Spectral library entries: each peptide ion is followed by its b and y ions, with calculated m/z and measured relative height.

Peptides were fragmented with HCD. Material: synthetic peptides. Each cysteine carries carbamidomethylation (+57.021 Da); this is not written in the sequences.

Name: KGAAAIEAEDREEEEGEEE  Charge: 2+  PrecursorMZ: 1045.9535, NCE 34
148.060/0.08 y1
186.124/0.19 b2
257.161/0.53 b3
277.103/0.08 y2
328.198/0.90 b4
399.235/1.00 b5
512.319/0.57 b6
641.362/0.20 b7
712.399/0.10 b8
750.352/0.27 b14++
814.874/0.42 b15++
843.384/0.22 b16++
907.906/0.53 b17++
956.468/0.16 b10
972.427/0.35 b18++
1135.439/0.41 y9
1250.465/0.24 y10
1379.508/0.12 y11
1450.545/0.25 y12
1579.588/0.13 y13

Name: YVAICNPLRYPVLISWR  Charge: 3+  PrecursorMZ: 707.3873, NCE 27
175.119/0.01 y1
263.139/0.20 b2
334.176/0.10 b3
361.198/0.01 y2
435.763/0.02 y7++
447.260/0.01 b4
448.230/0.02 y3
517.295/0.01 y8++
544.289/0.01 b9++
561.314/0.02 y4
595.346/0.01 y9++
607.291/0.01 b5
625.821/0.01 b10++
651.888/0.01 y10++
674.348/0.01 b11++
674.398/0.03 y5
700.414/0.07 y11++
721.334/0.01 b6
723.882/0.01 b12++
757.436/0.07 y12++
773.467/0.02 y6
780.424/0.01 b13++
837.451/0.28 y13++
870.520/0.03 y7
893.993/0.19 y14++
929.511/1.00 y15++
979.046/0.06 y16++
1033.583/0.01 y8
1087.572/0.01 b9
1250.635/0.01 b10
1446.756/0.01 b12

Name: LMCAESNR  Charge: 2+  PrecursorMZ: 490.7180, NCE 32
175.119/0.19 y1
245.132/0.10 b2
368.656/0.08 y6++
376.194/0.15 y3
434.176/0.04 y7++
505.237/0.20 y4
576.274/0.35 y5
736.304/1.00 y6
867.345/0.20 y7

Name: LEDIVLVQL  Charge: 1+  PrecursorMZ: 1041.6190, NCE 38
132.102/0.01 y1
243.134/0.25 b2
260.160/0.03 y2
358.161/1.00 b3
471.245/0.21 b4
570.313/0.13 b5
928.535/0.03 y8

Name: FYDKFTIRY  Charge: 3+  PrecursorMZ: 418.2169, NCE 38
182.081/0.08 y1
311.139/0.01 b2
338.182/0.12 y2
414.242/0.05 y6++
426.166/0.01 b3
451.266/0.20 y3
471.756/0.04 y7++
552.314/0.67 y4
554.261/0.04 b4
699.382/1.00 y5
827.477/0.21 y6
942.504/0.15 y7

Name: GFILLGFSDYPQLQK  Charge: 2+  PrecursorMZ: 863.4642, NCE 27
147.113/0.17 y1
205.097/0.10 b2
275.171/0.10 y2
318.181/0.91 b3
388.255/0.10 y3
431.265/0.63 b4
544.349/0.16 b5
563.282/0.05 y9++
601.371/0.11 b6
613.367/0.50 y5
648.335/0.13 y11++
704.877/0.04 y12++
776.430/0.22 y6
891.457/0.18 y7
978.489/0.39 y8
1125.557/0.27 y9
1182.579/1.00 y10
1295.663/0.36 y11
1408.747/0.07 y12

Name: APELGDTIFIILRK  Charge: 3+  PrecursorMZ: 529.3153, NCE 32
147.113/0.04 y1
169.097/0.23 b2
265.195/0.08 y4++
298.140/0.18 b3
303.214/0.09 y2
321.737/0.13 y5++
395.271/0.31 y6++
411.224/0.05 b4
416.298/0.36 y3
451.813/0.04 y7++
468.245/0.02 b5
502.337/0.09 y8++
529.382/0.98 y4
559.850/0.04 y9++
583.272/0.07 b6
588.361/0.31 y10++
642.466/0.77 y5
644.903/0.40 y11++
684.320/0.21 b7
709.424/0.32 y12++
757.951/0.12 y13++
789.535/1.00 y6
797.404/0.12 b8
902.619/0.10 y7
944.472/0.05 b9
1003.666/0.06 y8
1057.556/0.01 b10
1118.693/0.02 y9
1175.715/0.10 y10
1288.799/0.02 y11
1417.841/0.01 y12

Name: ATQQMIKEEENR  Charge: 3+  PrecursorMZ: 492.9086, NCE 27
173.092/0.32 b2
175.119/0.03 y1
289.162/0.14 y2
301.151/0.02 b3
338.648/0.01 y5++
401.218/0.01 b7++
402.696/0.35 y6++
418.204/0.10 y3
429.209/0.03 b4
459.238/0.19 y7++
465.739/0.01 b8++
524.758/0.35 y8++
530.261/0.01 b9++
547.247/0.15 y4
560.250/0.04 b5
588.788/0.61 y9++
652.817/1.00 y10++
673.334/0.03 b6
676.290/0.26 y5
703.341/0.50 y11++
804.385/0.16 y6
917.469/0.07 y7
930.471/0.01 b8
1048.509/0.05 y8
1176.568/0.01 y9

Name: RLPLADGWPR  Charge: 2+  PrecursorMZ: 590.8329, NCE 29
175.119/0.09 y1
270.192/0.07 b2
272.172/0.08 y2
456.240/0.07 y8++
512.782/0.02 y9++
515.273/1.00 y4
551.366/0.01 b5
630.299/0.02 y5
666.393/0.87 b6
723.415/0.04 b7
909.494/0.23 b8
911.473/0.24 y8
1006.547/0.05 b9
1024.557/0.17 y9

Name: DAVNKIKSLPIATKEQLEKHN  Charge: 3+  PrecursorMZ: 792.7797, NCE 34
133.061/0.20 y1
187.071/0.58 b2
270.120/1.00 y2
286.140/0.38 b3
398.215/0.24 y3
400.183/0.13 b4
428.748/0.02 b8++
485.290/0.02 b9++
513.272/0.07 y8++
527.257/0.13 y4
528.278/0.12 b5
533.816/0.03 b10++
563.796/0.08 y9++
599.315/0.10 y10++
640.341/0.14 y5
641.362/0.36 b6
704.383/0.18 y12++
740.448/0.05 b14++
768.400/0.10 y6
804.441/0.06 y14++
856.489/0.03 b8
868.489/0.12 y15++
868.999/0.15 b16++
897.442/0.20 y7
925.031/0.07 y16++
925.541/0.13 b17++
969.573/0.15 b9
989.078/0.03 y17++
990.062/0.05 b18++
1025.537/0.08 y8
1054.110/0.07 b19++
1066.625/0.03 b10
1126.585/0.11 y9
1197.622/0.12 y10
1250.747/0.06 b12
1407.759/0.05 y12